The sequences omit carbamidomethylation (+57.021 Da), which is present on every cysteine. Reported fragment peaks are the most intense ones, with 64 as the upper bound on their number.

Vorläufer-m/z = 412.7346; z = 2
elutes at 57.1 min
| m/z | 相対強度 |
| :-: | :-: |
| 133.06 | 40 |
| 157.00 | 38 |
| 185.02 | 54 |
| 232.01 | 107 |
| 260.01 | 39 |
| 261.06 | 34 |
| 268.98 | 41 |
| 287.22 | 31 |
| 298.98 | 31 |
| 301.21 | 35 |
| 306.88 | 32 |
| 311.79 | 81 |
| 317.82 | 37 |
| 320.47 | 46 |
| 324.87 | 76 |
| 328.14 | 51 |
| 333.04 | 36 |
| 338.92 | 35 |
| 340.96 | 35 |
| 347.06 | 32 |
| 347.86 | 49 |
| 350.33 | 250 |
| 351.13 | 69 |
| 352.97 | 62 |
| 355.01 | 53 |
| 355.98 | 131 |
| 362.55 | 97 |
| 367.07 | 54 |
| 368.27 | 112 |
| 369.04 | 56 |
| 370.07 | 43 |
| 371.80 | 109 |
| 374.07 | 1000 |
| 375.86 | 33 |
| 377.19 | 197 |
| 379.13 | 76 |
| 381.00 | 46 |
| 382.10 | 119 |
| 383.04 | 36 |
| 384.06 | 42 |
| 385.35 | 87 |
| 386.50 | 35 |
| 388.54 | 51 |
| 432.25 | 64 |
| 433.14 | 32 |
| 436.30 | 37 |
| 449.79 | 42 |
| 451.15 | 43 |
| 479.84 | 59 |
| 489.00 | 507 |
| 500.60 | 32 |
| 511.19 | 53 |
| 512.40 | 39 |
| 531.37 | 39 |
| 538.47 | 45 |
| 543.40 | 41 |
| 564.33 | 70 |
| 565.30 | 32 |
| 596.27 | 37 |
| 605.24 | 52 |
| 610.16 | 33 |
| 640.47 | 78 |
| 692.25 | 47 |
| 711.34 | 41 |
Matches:
1. LAEHLKN | 0.99
Molecular formula: C36H61N11O11 | Calculated mass: 823.4552 Da | Taxon: Schizosaccharomyces pombe | Observed mass: 823.455 Da
Ions assigned: y1 133.06 | a2 157.00 | b2 185.02 | y5-18^2+ 311.79 | y6^2+ or y3-18 355.98 | y3 374.07 | b4 451.15 | y4 511.19 | b5 564.33 | b5 13C 565.30 | b6 692.25 | y6 711.34

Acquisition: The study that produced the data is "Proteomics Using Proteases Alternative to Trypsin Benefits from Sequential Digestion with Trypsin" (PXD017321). The sample under study is from Schizosaccharomyces pombe OY26. Experimental condition: strain: oy26; material: whole cell lysate; extract: in-gel digest with AspN. The digestion used Asp-N. MS instrument: LTQ Orbitrap Elite | fragmentation: CID. Fragments were measured at unit resolution, so match them within 0.5 m/z.